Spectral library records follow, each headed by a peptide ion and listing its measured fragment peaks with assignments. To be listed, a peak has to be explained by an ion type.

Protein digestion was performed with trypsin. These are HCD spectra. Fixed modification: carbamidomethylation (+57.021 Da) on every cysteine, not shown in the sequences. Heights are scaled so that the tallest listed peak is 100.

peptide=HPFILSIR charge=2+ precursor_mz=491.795
	110.071	100 Imm-H
	70.066	56 Imm-P
	86.097	44 Imm-L/I
	175.119	21 y1
	245.128	19 PF internal
	217.133	17 PF-CO internal
	120.081	16 Imm-F
	364.176	15 b3-H2O
	235.119	14 b2
	358.211	8 y3-NH3
	173.128	7 LS-CO internal
	601.403	6 y5
	158.092	6 y1-NH3
	233.165	6 FI-CO internal
	748.470	6 y6
	201.123	6 LS internal
	845.523	6 y7
	261.160	5 FI internal
	488.318	5 y4
	112.087	4 Imm-R-NH3
	271.177	3 y2-NH3
	375.237	3 y3
	296.196	2 ILS-H2O internal
	288.203	2 y2
	471.294	2 y4-NH3
	227.174	2 IL internal
	482.790	2 prec-H2O++
	314.206	2 ILS internal
	217.109	2 b2-H2O
	199.180	2 IL-CO internal
	183.112	1 LS-H2O internal
Reliability: 99%

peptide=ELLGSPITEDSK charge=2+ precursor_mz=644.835
	215.139	100 a2
	183.149	30 PI-CO internal
	129.102	28 y1-H2O
	234.145	27 y2
	243.134	27 b2
	579.262	24 y5
	789.392	18 y7
	349.172	17 y3
	102.055	14 a1
	147.113	13 y1
	211.144	13 PI internal
	171.113	10 LG internal
	225.124	10 b2-H2O
	130.086	10 y1-NH3
	294.181	9 PIT-H2O internal
	231.097	9 TE internal
	242.114	9 GSP internal
	478.215	7 y4
	692.349	7 y6
	556.260	6 PITED internal
	224.103	6 GSP-H2O internal
	143.118	6 LG-CO internal
	312.191	5 PIT internal
	338.206	5 b3-H2O
	433.156	4 TEDS internal
Reliability: 99%

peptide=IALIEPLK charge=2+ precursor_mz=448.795
	86.097	100 Imm-L/I
	70.066	17 Imm-P
	357.249	16 y3
	157.134	14 a2
	147.113	12 y1
	84.081	11 Imm-K-NH3
	129.102	11 y1-H2O
	185.129	10 b2
	130.086	5 y1-NH3
	260.197	5 y2
	84.045	4 Imm-E-H2O
	183.149	4 PL-CO internal
	468.281	4 y4-H2O
	102.055	4 Imm-E
	211.144	3 PL internal
	199.180	3 LI-CO internal
	783.500	2 y7
	712.458	2 y6
	243.134	2 IE internal
	227.175	2 LI internal
	486.293	2 y4
	599.375	2 y5
	298.212	2 b3
Reliability: 99%

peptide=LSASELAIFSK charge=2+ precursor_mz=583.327
	86.097	100 Imm-L/I
	120.081	22 Imm-F
	173.129	14 a2
	84.081	14 Imm-K-NH3
	129.102	13 y1-H2O
	183.113	12 b2-H2O
	381.214	10 y3
	201.124	9 b2
	147.113	8 y1
	234.145	8 y2
	84.045	8 Imm-E-H2O
	102.055	6 Imm-E
	131.082	5 SA-CO internal
	254.150	5 b3-H2O
	401.204	5 ASEL internal
	130.086	5 y1-NH3
	159.077	5 SA internal
	330.167	4 SEL internal
	494.297	4 y4
	565.338	4 y5
	185.129	4 LA internal
	678.420	3 y6
	215.139	3 EL-CO internal
	217.082	3 SE internal
	207.112	3 FS-CO internal
	157.134	2 LA-CO internal
	243.133	2 EL internal
	894.495	2 y8
	965.537	2 y9
	216.133	2 y2-H2O
	235.106	2 FS internal
	470.223	2 b5-H2O
Reliability: 98%

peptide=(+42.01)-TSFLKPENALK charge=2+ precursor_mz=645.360
	120.081	100 Imm-F
	129.102	67 y1-H2O
	130.086	22 y1-NH3
	147.113	21 y1
	213.087	16 b2-H2O
	671.373	16 y6
	412.181	14 PENA internal
	360.154	12 b3-H2O
	341.144	10 PEN internal
	102.055	10 Imm-E
	378.166	9 b3
	116.070	5 a1
	260.196	5 y2
	242.186	5 y2-H2O
	799.467	4 y7
	144.065	4 b1
	350.170	3 a3
	525.264	3 PENAL internal
	231.097	3 b2
Reliability: 99%